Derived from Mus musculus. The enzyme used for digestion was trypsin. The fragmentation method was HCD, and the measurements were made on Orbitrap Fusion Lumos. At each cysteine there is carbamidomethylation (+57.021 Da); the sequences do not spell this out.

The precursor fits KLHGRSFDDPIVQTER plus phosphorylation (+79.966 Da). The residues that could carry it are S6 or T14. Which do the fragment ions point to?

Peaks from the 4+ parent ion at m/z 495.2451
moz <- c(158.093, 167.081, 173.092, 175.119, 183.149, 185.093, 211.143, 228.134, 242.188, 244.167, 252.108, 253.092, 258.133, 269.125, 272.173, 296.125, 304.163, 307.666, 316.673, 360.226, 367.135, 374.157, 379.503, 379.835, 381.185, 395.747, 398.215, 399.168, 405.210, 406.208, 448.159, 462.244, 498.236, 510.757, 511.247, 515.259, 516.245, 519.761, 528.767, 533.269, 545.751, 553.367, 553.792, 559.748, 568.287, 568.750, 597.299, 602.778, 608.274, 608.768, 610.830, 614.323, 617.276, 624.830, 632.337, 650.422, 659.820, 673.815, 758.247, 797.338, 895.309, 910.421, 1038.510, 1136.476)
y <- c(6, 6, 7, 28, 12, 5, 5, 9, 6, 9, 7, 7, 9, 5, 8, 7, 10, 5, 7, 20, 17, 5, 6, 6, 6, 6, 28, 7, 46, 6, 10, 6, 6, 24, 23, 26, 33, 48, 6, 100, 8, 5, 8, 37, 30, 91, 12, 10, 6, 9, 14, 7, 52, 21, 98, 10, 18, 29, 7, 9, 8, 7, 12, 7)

Judged by y4 at 533.269, b9^2 at 568.750 and y5 at 632.337, the fit is to S6 and not to T14. It is on S6, making the peptide KLHGRS(+79.97)FDDPIVQTER.

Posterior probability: 99%
Matched peaks: 158.093 is y1-17, 175.119 is y1, 183.149 is int. PI-28, 211.143 is int. PI, 228.134 is int. VQ, 242.188 is b2, 258.133 is y4-18^2, 304.163 is y2, 307.666 is y5-18^2, 316.673 is y5^2, 379.503 is b9^3, 379.835 is b9^3 isotope, 405.210 is y3, 462.244 is b8-98^2, 515.259 is y4-18, 516.245 is y4-17, 519.761 is b9-98^2, 533.269 is y4, 559.748 is b9-18^2, 568.287 is b10-98^2, 568.750 is b9^2, 608.274 is b10-18^2, 608.768 is b10-17^2, 614.323 is y5-18, 617.276 is b10^2, 624.830 is b11-98^2, 632.337 is y5, 673.815 is b11^2, 1038.510 is b9-98, 1136.476 is b9